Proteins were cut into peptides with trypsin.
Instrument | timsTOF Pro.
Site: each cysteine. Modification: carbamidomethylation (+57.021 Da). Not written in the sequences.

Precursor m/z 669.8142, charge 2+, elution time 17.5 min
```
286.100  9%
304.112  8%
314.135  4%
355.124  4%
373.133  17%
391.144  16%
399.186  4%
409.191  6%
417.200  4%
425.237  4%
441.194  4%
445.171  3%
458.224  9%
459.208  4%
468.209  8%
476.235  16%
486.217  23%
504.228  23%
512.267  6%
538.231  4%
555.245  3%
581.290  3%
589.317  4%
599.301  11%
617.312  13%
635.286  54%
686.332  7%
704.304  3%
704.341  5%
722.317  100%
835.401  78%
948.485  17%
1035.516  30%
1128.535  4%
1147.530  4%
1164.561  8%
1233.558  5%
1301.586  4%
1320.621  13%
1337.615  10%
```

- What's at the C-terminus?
  K, that is, lysine.

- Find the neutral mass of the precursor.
  First m/z − 1.00728, then × 2: 1337.614 Da.

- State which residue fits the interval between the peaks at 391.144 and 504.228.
  The match is leucine or isoleucine (L/I): gap 113.084, residue mass 113.084.

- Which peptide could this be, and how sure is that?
  SSESLLSPEMMK, secure

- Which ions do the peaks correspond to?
  286.100  b3-H2O
304.112  b3
314.135  SPE internal
373.133  b4-H2O
391.144  b4
409.191  y3
445.171  SPEM internal
476.235  a5
486.217  b5-H2O
504.228  b5
538.231  y4
589.317  a6
599.301  b6-H2O
617.312  b6
635.286  y5
686.332  b7-H2O
704.304  y6-H2O
704.341  b7
722.317  y6
835.401  y7
948.485  y8
1035.516  y9
1147.530  y10-NH3
1164.561  y10

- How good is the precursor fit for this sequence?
  Theoretical m/z = 669.8176, thus error = -5.1 ppm.

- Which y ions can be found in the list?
  y3, y4, y5, y6, y7, y8, y9 and y10.